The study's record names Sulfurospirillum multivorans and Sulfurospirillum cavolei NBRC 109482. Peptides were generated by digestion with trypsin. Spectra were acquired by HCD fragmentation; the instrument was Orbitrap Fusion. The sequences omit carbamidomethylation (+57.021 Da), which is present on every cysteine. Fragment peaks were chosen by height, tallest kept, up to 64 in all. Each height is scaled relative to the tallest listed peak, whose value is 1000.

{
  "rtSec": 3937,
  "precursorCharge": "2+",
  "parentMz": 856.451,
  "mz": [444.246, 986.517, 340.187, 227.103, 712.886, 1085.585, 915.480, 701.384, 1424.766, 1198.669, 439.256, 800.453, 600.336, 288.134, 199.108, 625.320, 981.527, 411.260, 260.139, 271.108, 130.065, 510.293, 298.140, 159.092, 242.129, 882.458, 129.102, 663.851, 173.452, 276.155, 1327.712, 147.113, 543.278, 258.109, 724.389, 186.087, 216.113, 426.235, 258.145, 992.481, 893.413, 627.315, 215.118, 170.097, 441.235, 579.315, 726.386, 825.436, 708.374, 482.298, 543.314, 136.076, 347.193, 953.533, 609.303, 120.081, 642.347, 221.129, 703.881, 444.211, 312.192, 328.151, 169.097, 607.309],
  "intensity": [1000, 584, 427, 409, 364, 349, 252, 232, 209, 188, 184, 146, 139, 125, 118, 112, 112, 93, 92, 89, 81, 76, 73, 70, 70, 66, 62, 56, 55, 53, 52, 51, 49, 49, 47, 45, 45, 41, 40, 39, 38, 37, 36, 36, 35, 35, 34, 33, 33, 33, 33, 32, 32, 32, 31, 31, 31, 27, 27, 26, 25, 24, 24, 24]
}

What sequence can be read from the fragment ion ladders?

Since the precursor at m/z 856.451 has charge 2+, its neutral mass is 1710.887 Da.

The y ladder begins at 19.018 (water plus a proton) and is read from the C-terminus:
y1 147.113: +128.095 = K
y2 276.155: +129.042 = E
y3 347.193: +71.038 = A
y4 444.246: +97.053 = P
y5 543.314: +99.068 = V
y6 600.336: +57.022 = G
y7 701.384: +101.048 = T
y8 800.453: +99.069 = V
y9 915.480: +115.027 = D
y10 986.517: +71.037 = A
y11 1085.585: +99.068 = V
y12 1198.669: +113.084 = L/I
y13 1327.712: +129.043 = E
y14 1424.766: +97.054 = P
Last y ion to MH+: 287.13 = a gap consistent with M + R, or T + W

Stepping through the b ions from the N-terminus, beginning from a proton (1.007):
b2 288.134: +287.127 = a gap consistent with M + R, or T + W
b 627.315: +339.181 = a stretch of undetermined residues
b 726.386: +99.071 = V

What the steps support is {287.127}PELVADVTGVPAEK; they leave the rest open. Leu and Ile weigh the same, so both are written L.

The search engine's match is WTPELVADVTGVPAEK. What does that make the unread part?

287.127 Da is WT, whose residues add up to 287.127.
Its calculated mass is 1710.883 Da, and the precursor gives 1710.887.

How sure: very strong
Peaks accounted for: 129.102 = y1-H2O, 147.113 = y1, 159.092 = imm(W), 169.097 = internal PA, 199.108 = internal TP, 227.103 = internal PE, 258.145 = y2-H2O, 260.139 = a2, 276.155 = y2, 288.134 = b2, 298.140 = internal PAE, 328.151 = internal TPE, 340.187 = internal PEL, 347.193 = y3, 426.235 = y4-H2O, 439.256 = internal PELV, 441.235 = internal TPEL, 444.246 = y4, 510.293 = internal PELVA, 543.314 = y5, 600.336 = y6, 609.303 = b5-H2O, 625.320 = internal PELVAD, 627.315 = b5, 701.384 = y7, 703.881 = y14-H2O++, 708.374 = b6-H2O, 712.886 = y14++, 726.386 = b6, 800.453 = y8, 915.480 = y9, 986.517 = y10, 1085.585 = y11, 1198.669 = y12, 1327.712 = y13, 1424.766 = y14